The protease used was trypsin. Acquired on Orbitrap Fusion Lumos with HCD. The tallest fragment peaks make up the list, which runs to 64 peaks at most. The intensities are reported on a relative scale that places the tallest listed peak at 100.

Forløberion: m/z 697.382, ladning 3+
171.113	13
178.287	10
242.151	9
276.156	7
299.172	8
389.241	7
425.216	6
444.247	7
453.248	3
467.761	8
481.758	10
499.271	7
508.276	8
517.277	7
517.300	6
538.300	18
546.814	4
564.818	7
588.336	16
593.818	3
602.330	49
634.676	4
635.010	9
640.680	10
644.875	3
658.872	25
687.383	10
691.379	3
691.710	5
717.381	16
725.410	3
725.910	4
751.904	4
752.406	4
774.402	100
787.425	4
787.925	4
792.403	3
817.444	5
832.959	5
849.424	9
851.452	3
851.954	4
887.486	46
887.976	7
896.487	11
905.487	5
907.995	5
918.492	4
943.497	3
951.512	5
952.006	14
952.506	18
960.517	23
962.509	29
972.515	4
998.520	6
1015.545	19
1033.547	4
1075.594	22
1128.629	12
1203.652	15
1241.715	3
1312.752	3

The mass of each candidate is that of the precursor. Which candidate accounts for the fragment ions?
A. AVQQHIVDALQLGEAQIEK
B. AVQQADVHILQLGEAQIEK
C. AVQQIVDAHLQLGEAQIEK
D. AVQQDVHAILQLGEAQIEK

Select D (AVQQDVHAILQLGEAQIEK).

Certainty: 99%
Peak assignments: 774.402 [y7] | 602.330 [b11(2+)] | 887.486 [y8] | 962.509 [b9] | 658.872 [b12(2+)] | 960.517 [y17(2+)] | 1075.594 [b10] | 1015.545 [y9] | 952.506 [y17-NH3(2+) M+1] | 538.300 [b10(2+)] | 588.336 [y5] | 717.381 [y6] | 1203.652 [b11] | 952.006 [y17-NH3(2+)] | 171.113 [b2] | 1128.629 [y10] | 896.487 [y16(2+)] | 640.680 [y17(3+)] | 481.758 [b9(2+)] | 687.383 [b13(2+)] | 242.151 [int. LQ] | 849.424 [b8] | 508.276 [y9(2+)] | 299.172 [b3] | 887.976 [y16-NH3(2+)] | 389.241 [y3] | 444.247 [y8(2+)] | 564.818 [y10(2+)] | 276.156 [y2] | 499.271 [y9-H2O(2+)] | 517.300 [y4] | 998.520 [y9-NH3] | 425.216 [b8(2+)] | 691.710 [prec-NH3(3+)] | 951.512 [y17-H2O(2+)] | 907.995 [b17(2+)] | 752.406 [b14(2+) M+1] | 972.515 [b18(2+)] | 751.904 [b14(2+)] | 725.910 [y13(2+) M+1] | 851.954 [b16(2+) M+1] | 787.925 [b15(2+) M+1] | 787.425 [b15(2+)] | 1241.715 [y11] | 691.379 [prec-H2O(3+)] | 593.818 [b11-NH3(2+)] | 725.410 [y13(2+)] | 1312.752 [y12] | 851.452 [b16(2+)]